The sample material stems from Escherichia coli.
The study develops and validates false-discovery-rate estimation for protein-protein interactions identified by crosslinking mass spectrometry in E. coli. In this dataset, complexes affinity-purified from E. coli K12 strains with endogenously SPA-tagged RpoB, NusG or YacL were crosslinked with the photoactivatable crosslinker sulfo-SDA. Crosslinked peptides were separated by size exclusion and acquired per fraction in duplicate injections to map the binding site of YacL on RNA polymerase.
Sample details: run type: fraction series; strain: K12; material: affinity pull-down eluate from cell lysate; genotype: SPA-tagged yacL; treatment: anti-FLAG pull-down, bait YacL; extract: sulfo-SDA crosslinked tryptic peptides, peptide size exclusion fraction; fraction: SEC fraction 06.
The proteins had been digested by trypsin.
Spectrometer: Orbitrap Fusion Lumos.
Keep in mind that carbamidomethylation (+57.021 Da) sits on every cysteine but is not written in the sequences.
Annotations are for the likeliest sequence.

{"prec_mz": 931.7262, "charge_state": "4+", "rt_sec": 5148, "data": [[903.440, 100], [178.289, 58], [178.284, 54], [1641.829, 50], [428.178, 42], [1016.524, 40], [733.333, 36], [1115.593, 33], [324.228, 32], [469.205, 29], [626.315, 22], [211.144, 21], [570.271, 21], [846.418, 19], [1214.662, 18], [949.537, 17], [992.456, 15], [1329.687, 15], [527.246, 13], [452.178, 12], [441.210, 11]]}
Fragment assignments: y4 (570.271) | y5 (733.333) | y6 (846.418) | y7 (903.440) | y8 (1016.524) | y9 (1115.593) | y10 (1214.662) | y11 (1329.687) | y14 (1641.829) | b9 (992.456) | int(PI) (211.144) | int(PII) (324.228) | int(PSQD) (428.178) | int(PANGE) (469.205) | int(PSQDV) (527.246) | int(PSQDVV) (626.315)
Likeliest peptide: ALMM[Oxidation]STNNILSPANGEPIIVPSQDVVLGLYYMTR (prob. 45%); alternatively ALM[Oxidation]MSTNNILSPANGEPIIVPSQDVVLGLYYMTR (prob. 45%)
The fragments leave the site open.
From protein: DNA-directed RNA polymerase subunit beta' (rpoC, P0A8T8) | Species: Escherichia coli | Precursor neutral mass: 3722.876 Da